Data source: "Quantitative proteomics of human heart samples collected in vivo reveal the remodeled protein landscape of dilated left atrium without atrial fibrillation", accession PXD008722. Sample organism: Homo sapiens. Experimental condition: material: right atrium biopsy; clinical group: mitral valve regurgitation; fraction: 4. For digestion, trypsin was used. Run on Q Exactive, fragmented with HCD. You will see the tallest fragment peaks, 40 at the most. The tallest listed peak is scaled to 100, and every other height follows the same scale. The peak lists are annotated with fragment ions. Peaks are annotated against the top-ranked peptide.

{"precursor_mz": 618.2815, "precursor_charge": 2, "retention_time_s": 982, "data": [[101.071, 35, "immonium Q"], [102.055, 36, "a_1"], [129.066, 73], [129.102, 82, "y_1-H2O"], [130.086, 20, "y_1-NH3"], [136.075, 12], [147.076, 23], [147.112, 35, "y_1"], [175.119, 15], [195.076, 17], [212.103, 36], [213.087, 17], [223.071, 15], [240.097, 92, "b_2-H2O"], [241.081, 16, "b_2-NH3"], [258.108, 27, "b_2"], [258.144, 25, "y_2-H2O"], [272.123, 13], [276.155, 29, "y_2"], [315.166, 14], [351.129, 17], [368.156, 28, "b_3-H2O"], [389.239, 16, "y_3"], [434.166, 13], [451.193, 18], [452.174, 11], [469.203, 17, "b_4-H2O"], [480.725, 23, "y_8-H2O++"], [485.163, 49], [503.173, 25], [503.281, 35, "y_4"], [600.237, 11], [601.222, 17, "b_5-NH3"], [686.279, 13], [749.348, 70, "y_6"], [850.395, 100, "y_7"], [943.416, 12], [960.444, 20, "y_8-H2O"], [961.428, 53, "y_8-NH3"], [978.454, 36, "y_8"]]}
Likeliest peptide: EQQTMDNLEK
Probability: 99%
PTMs: none | Intensity explained: 67% | Backbone bonds with an ion: 7 of 9 | Observed mass: 1234.548 Da | Order not fixed by the main ion series: E1-Q2, M5-D6